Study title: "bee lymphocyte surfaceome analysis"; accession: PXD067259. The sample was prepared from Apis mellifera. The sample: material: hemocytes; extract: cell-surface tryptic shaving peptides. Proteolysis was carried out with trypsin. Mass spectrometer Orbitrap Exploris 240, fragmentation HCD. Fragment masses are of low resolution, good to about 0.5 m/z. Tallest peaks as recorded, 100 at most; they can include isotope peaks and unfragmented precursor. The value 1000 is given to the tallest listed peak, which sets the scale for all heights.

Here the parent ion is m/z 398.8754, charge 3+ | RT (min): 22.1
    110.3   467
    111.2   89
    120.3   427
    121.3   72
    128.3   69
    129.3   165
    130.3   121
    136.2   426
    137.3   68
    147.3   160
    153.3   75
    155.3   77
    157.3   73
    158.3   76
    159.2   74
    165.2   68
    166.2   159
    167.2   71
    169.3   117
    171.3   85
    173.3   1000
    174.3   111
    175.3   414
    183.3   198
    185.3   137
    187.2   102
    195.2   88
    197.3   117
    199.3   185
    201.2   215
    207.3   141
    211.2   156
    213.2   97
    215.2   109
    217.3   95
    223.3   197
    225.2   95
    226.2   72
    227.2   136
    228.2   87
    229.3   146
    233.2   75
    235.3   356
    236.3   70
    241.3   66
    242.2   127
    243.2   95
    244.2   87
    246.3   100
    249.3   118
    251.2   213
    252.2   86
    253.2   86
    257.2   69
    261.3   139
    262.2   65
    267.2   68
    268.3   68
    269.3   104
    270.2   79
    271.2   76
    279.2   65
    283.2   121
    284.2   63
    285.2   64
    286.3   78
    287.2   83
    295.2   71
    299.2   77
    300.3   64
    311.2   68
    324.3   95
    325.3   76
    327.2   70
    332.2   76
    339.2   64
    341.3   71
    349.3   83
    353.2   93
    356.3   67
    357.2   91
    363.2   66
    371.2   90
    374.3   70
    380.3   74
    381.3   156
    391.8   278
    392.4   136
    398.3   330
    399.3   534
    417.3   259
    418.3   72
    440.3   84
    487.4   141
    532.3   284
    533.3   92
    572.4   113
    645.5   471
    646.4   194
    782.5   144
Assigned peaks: 173.3 a(2); 645.5 y(5); 110.3 imm H; 175.3 y(1); 532.3 y(4); 391.8 y(6)(2+); 417.3 y(3); 201.2 b(2); 646.4 y(5) iso1; 782.5 y(6); 533.3 y(4) iso1; 440.3 y(7)(2+); 287.2 y(2)-17; 286.3 y(2)-18; 418.3 y(3) iso1
Leading candidate: SLDPHLDIER (0.99)
Theoretical neutral mass: 1193.6041 Da
Precursor mass error: +0.3 ppm
Explained intensity: 29%
Cleavages seen: 7 of 9
Source protein: Probable chitinase 2 (LOC551344, A0A7M7MTN1)
Species: Apis mellifera
Order taken from the database: S1-L2, I8-E9